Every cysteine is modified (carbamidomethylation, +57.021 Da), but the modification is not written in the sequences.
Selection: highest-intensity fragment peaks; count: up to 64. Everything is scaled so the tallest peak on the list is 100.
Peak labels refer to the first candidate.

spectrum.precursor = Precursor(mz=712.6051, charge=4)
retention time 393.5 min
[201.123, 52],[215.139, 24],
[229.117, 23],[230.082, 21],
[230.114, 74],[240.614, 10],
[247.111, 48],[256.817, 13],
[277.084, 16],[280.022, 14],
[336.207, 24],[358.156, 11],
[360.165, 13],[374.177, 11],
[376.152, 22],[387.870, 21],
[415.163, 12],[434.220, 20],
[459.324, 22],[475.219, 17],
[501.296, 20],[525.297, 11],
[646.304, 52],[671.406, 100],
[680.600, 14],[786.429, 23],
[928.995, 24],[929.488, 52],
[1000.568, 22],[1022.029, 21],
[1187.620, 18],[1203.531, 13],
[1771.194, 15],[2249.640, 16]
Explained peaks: 247.111: b2, 336.207: y6++, 358.156: int(DEI), 376.152: b3, 459.324: y4, 475.219: b4, 525.297: int(PDKAI), 671.406: y6, 786.429: y7, 928.995: y16++, 1000.568: y9, 1022.029: y17++
Candidate: VM(ox)EVNSEWDEIEKELTLDPDKAIK 0.90
PTMs: oxidation on M2
Elemental formula: C124H199N29O45S
Monoisotopic mass: 2846.3896 Da
Precursor mass error: +0.6 ppm
Share of listed intensity explained: 40%
Backbone bonds with an ion: 9 of 23
Order not fixed by the main ion series: V1-M2, N5-E7, D9-L15, T16-L17, P19-D20, K21-K24

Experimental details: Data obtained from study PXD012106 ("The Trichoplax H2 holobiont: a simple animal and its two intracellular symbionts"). The sample was taken from Trichoplax sp. H2. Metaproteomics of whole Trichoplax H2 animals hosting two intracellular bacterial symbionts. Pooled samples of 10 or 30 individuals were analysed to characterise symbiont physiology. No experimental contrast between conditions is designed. Sample details: material: whole animals. Cleaved with trypsin. Peptides were fragmented with HCD and the spectra were recorded on Q Exactive.